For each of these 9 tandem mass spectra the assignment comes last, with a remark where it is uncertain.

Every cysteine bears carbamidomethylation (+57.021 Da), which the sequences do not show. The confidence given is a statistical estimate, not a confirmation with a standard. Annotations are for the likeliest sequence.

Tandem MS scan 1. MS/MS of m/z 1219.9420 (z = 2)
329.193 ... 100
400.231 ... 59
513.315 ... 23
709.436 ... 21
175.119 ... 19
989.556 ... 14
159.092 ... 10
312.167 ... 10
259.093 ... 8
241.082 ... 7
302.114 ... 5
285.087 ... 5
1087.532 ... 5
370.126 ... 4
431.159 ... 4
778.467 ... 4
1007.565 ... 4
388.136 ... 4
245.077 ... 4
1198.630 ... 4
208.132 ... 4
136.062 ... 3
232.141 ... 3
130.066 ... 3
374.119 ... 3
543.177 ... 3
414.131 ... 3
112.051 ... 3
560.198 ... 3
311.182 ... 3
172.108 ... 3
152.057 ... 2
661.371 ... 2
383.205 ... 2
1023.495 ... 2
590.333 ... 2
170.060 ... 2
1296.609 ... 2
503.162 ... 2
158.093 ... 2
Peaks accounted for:
y1 +R	175.119
y2 +G	232.141
y3 +P	329.193
y4 +A	400.231
y5 +L	513.315
y7 +PV	709.436
y10 +PNS(+79.97)	1087.532
b2 +WD	302.114
b3 +E	431.159
b4 +E	560.198
y1-NH3	158.093
y3-H2O	311.182
y3-NH3	312.167
y4-NH3	383.205
y10-H3PO4	989.556
EE-H2O internal	241.082
DE internal	245.077
EE internal	259.093
EEE-H2O internal	370.126
DEE internal	374.119
EEE internal	388.136
DEEE internal	503.162
immonium W	159.092
Sequences that fit:
1. WDEEEEES(+79.97)S(+79.97)APNS(+79.97)PVLAPGR	90%
Formula: C93H142N25O46P3 | Observed mass: 2437.869 Da

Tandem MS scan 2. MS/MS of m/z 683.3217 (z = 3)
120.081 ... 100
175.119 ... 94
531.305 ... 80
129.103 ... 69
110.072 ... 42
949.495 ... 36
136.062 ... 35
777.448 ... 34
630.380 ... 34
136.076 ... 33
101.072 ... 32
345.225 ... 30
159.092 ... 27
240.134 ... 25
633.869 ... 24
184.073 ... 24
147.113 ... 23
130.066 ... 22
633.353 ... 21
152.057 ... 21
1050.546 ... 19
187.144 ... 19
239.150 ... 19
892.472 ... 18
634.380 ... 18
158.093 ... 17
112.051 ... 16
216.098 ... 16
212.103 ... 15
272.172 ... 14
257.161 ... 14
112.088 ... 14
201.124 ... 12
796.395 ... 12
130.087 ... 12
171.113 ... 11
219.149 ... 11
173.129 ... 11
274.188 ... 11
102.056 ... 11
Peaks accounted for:
y1 +R	175.119
y2 +V	274.188
y3 +A	345.225
y4 +W	531.305
y5 +V	630.380
y6 +F	777.448
y7 +D	892.472
y8 +G	949.495
y9 +T	1050.546
b2 +QK	257.161
y1-NH3	158.093
y14-H3PO4^2	796.395
b2-H2O	239.150
b2-NH3	240.134
b2-H2O^2	120.081
a1	101.072
AV internal	171.113
immonium R-NH3	112.088
immonium W	159.092
Sequences that fit:
1. QKTWGTS(+79.97)QTGDFVWAVR at M+1	40%
2. QKTWGT(+79.97)SQTGDFVWAVR at M+1	30%
3. QKT(+79.97)WGTSQTGDFVWAVR at M+1	25%
The doubt is over which residue is modified.
Observed mass: 2046.943 Da (M+1 peak)

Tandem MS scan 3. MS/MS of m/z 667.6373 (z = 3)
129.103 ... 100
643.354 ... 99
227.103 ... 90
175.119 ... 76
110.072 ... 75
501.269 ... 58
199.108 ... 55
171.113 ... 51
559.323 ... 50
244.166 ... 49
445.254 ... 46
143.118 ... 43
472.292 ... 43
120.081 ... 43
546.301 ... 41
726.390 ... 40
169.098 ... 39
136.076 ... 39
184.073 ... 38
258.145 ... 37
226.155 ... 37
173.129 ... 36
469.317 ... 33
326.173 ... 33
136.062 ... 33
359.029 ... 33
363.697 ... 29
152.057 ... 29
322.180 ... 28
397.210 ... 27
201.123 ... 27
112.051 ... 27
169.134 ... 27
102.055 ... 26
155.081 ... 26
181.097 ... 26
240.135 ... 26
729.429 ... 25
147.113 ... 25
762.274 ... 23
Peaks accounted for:
y1 +R	175.119
y4 +GVN	445.254
y5 +T	546.301
y6 +P	643.354
y6^2	322.180
y7-H3PO4	726.390
y7-H3PO4^2	363.697
TGV-H2O internal	240.135
TGV internal	258.145
immonium H	110.072
immonium F	120.081
Sequences that fit:
1. DSM(+15.99)HFAGLTSLT(+79.97)PTGVNR at M+1	70%
2. DS(+79.97)M(+15.99)HFAGLTSLTPTGVNR at M+1	5%
The doubt is over which residue is modified.
Observed mass: 1999.890 Da (M+1 peak)

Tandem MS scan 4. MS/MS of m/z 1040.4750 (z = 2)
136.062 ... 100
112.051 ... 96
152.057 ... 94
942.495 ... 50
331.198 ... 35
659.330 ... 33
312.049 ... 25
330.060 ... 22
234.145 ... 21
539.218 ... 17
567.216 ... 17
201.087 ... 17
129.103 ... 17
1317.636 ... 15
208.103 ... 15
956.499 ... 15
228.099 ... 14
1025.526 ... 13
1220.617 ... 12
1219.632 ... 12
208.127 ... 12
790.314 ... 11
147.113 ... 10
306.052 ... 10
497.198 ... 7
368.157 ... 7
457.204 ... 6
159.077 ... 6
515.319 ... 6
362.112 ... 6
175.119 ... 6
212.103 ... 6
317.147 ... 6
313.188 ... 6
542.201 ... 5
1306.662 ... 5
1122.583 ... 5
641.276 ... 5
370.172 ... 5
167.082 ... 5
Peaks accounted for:
y1 +K	147.113
y2 +S	234.145
y3 +P	331.198
y6 +AQE	659.330
y9 +PTV	956.499
b2 +AE	201.087
y1-H2O	129.103
y3-H2O	313.188
y10-H3PO4	1025.526
y11-H3PO4	1122.583
y12-H3PO4	1219.632
y13-H3PO4	1306.662
SASA internal	317.147
PPS(+79.97) internal	362.112
Sequences that fit:
1. AESSASAASPPS(+79.97)PTVAQEPSK at M+1	75%
2. AESSASAAS(+79.97)PPSPTVAQEPSK at M+1	15%
The doubt is over which residue is modified.
Observed mass: 2078.935 Da (M+1 peak)

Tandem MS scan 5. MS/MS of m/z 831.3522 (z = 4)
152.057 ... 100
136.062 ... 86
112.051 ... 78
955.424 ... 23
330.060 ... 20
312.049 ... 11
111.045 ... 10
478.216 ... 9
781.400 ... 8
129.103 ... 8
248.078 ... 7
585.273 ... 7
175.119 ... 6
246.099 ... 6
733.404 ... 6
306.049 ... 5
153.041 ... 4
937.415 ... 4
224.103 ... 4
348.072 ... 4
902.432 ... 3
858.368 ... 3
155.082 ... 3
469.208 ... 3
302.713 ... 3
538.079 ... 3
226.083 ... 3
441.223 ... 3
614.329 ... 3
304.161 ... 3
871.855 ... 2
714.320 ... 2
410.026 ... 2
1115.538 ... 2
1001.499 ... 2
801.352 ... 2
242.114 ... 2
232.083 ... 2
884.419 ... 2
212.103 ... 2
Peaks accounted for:
y1 +R	175.119
y2 +E	304.161
y3 +H	441.223
y5 +GS	585.273
y6 +E	714.320
y7 +S	801.352
y8 +G	858.368
y9 +P	955.424
y9^2	478.216
y19^2	871.855
b8	614.329
b12	902.432
b13 +V	1001.499
b15 +GG	1115.538
y9-H2O	937.415
y9-H2O^2	469.208
b12-H2O	884.419
Sequences that fit:
1. KAGGGGSVSGSGVGGPGS(+79.97)AAGGGDGGGSNEPGSEGSHER at M+2	75%
2. KAGGGGSVSGSGVGGPGSAAGGGDGGGS(+79.97)NEPGSEGSHER at M+2	15%
The doubt is over which residue is modified.
Observed mass: 3321.380 Da (M+2 peak)

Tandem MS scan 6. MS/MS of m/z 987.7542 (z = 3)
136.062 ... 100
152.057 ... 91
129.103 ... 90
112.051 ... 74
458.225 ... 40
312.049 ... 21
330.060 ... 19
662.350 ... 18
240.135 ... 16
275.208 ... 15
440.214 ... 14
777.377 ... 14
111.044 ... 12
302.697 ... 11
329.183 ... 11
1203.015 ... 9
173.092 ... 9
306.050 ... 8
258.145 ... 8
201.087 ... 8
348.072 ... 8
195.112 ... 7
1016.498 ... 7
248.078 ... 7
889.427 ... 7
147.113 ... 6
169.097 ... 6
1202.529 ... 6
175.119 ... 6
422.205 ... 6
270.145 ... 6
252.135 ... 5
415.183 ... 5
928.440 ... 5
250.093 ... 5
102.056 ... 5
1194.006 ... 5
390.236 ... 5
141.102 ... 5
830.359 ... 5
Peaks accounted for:
y1 +K	147.113
y2 +K	275.208
y3 +D	390.236
y6 +GSQ	662.350
y7 +D	777.377
b2 +AE	201.087
b3 +K	329.183
b4 +E	458.225
y1-H2O	129.103
y10-H3PO4	1016.498
y24-H3PO4^2	1202.529
b4-H2O	440.214
a2	173.092
PAT-H2O internal	252.135
PAT internal	270.145
immonium E	102.056
Sequences that fit:
1. AEKEPATASSGEEQADDEAS(+79.97)VDGSQDKK at M+2	65%
2. AEKEPATAS(+79.97)SGEEQADDEASVDGSQDKK at M+2	10%
3. AEKEPAT(+79.97)ASSGEEQADDEASVDGSQDKK at M+2	5%
4. AEKEPATASS(+79.97)GEEQADDEASVDGSQDKK at M+2	5%
The doubt is over which residue is modified.
Observed mass: 2960.241 Da (M+2 peak)

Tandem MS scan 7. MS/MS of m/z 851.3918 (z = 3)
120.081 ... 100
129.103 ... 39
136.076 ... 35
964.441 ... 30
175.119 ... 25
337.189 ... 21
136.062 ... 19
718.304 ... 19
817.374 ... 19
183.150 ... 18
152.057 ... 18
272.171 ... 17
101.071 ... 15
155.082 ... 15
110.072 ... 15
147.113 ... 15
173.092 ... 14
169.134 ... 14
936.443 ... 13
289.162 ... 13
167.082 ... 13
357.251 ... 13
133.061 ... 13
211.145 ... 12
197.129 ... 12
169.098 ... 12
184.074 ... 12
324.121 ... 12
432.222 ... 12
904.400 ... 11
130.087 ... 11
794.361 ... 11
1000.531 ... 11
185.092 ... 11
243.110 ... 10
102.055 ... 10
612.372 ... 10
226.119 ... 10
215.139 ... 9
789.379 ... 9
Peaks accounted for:
y1 +K	147.113
y3 +PL	357.251
y6 +PAS	612.372
y10	1000.531
y15^2	794.361
b6	718.304
b7 +V	817.374
b8 +F	964.441
y1-H2O	129.103
y1-NH3	130.087
a7	789.379
a8	936.443
immonium E	102.055
immonium F	120.081
Sequences that fit:
1. MMSRPDVFPPS(+79.97)PESAETPASPLK at M+1	85%
2. MMSRPDVFPPSPESAET(+79.97)PASPLK at M+1	5%
The doubt is over which residue is modified.
Formula: C108H172N27O38PS2 | Observed mass: 2551.154 Da (M+1 peak)

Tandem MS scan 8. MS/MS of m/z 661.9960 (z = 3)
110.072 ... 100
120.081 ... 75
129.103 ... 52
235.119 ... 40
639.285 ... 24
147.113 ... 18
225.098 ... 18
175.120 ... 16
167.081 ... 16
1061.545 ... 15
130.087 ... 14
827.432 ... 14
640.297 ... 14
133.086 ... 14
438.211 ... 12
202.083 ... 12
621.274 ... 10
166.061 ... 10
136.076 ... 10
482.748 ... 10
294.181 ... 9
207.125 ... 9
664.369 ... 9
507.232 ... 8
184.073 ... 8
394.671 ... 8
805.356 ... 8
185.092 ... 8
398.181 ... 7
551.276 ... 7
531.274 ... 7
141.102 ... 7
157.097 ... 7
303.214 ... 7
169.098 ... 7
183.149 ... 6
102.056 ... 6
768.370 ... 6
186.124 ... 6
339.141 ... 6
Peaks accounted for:
y1 +K	147.113
y2 +F	294.181
y5 +LEQ	664.369
y6 +Y	827.432
y7^2 +H	482.748
y8 +P	1061.545
y8^2	531.274
b2 +HS	225.098
b3 +N	339.141
b4 +V	438.211
b6 +SN	639.285
y1-H2O	129.103
y1-NH3	130.087
b5-H2O	507.232
b6-H2O	621.274
b8-H2O	805.356
PS-CO internal	157.097
PS-H2O internal	167.081
SN-H2O internal	184.073
PS internal	185.092
SN internal	202.083
PH-CO internal	207.125
PH internal	235.119
PHY internal	398.181
PHYLEQ internal	768.370
immonium E	102.056
immonium H	110.072
immonium F	120.081
immonium Y	136.076
Sequences that fit:
1. HSNVSNPSVPHYLEQFK at M+1	99%
Formula: C89H131N25O27 | Observed mass: 1982.966 Da (M+1 peak)

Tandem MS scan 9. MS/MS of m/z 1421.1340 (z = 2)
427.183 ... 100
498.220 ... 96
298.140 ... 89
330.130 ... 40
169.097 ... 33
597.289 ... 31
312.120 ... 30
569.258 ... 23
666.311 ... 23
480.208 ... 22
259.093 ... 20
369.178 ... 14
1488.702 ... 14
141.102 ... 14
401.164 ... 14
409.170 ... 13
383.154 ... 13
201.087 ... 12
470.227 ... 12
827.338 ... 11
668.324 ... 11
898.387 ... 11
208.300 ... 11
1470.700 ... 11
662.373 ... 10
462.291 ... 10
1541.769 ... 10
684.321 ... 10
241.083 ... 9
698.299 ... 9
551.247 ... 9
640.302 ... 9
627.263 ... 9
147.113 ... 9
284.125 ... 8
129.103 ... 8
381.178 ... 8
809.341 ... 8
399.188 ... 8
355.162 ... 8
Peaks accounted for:
y1 +K	147.113
y4 +TTL	462.291
y6 +AE	662.373
b2 +EE	259.093
b3 +A	330.130
b4 +A	401.164
b5 +P	498.220
b6 +A	569.258
b7 +E	698.299
b8 +E	827.338
b9 +A	898.387
y1-H2O	129.103
y14-H3PO4	1488.702
b2-H2O	241.083
b3-H2O	312.120
b4-H2O	383.154
b5-H2O	480.208
b6-H2O	551.247
a5	470.227
AP-CO internal	141.102
AP internal	169.097
EA internal	201.087
PAE internal	298.140
EAAP internal	369.178
PAEE internal	427.183
PAEEAV internal	597.289
Sequences that fit:
1. EEAAPAEEAVSVAPEAETTS(+79.97)EAETTLK at M+1	45%
2. EEAAPAEEAVSVAPEAETT(+79.97)SEAETTLK at M+1	25%
3. EEAAPAEEAVSVAPEAET(+79.97)TSEAETTLK at M+1	20%
The doubt is over which residue is modified.
Observed mass: 2840.253 Da (M+1 peak)

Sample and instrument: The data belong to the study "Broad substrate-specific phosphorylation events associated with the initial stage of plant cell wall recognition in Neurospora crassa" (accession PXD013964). Material from Neurospora crassa was analysed. The proteins underwent trypsin digestion. Data acquired on Q Exactive.